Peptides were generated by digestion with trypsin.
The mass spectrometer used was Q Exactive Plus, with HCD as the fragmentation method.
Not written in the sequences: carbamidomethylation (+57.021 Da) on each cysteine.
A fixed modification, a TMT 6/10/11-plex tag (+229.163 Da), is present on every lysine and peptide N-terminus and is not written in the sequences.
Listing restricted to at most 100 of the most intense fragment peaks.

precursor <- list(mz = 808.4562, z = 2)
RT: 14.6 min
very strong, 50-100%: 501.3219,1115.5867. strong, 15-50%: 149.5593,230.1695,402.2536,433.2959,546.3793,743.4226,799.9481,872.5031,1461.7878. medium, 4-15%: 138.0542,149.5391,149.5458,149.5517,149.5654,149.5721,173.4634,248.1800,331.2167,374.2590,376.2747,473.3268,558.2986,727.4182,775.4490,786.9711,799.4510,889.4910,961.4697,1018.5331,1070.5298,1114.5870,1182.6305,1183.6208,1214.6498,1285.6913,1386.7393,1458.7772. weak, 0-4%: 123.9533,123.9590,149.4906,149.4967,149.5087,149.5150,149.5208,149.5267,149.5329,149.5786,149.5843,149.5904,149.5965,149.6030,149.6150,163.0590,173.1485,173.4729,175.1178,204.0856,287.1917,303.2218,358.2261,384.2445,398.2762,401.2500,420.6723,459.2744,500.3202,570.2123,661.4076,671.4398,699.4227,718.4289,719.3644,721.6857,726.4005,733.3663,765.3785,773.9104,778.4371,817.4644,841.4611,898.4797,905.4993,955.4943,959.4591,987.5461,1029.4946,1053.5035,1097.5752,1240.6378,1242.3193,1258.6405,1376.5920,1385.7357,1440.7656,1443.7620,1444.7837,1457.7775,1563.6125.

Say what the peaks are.
1115.59 -> y9, 501.32 -> b3, 402.25 -> b2, 546.38 -> y3, 230.17 -> cleaved tag, 433.30 -> y2, 799.95 -> parent-NH3++, 473.33 -> a3, 1070.53 -> b9, 331.22 -> b1, 799.45 -> parent-H2O++, 889.49 -> y7, 775.45 -> y6, 1183.62 -> b10, 1214.65 -> y10, 376.27 -> y1, 1285.69 -> y11, 727.42 -> b5, 558.30 -> y9++, 374.26 -> a2, 1018.53 -> y8, 1097.58 -> y9-H2O, 841.46 -> b6, 661.41 -> y4, 718.43 -> y5, 384.24 -> b2-H2O, 570.21 -> int PENGGD, 303.22 -> a1, 1053.50 -> b9-NH3, 898.48 -> b7, 699.42 -> a5, 1240.64 -> b11, 955.49 -> b8

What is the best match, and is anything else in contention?
TAVPENGGDIGK (confidence 99%)

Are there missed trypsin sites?
No missed sites.

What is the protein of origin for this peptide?
Dipeptidyl peptidase 3 (CTHT_0009590, G0S0D1, Chaetomium thermophilum), residues 216 to 227.

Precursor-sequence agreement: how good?
Theoretical m/z = 808.4564, thus error = -0.3 ppm.

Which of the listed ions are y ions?
y1, y2, y3, y4, y5, y6, y7, y8, y9, y10 and y11.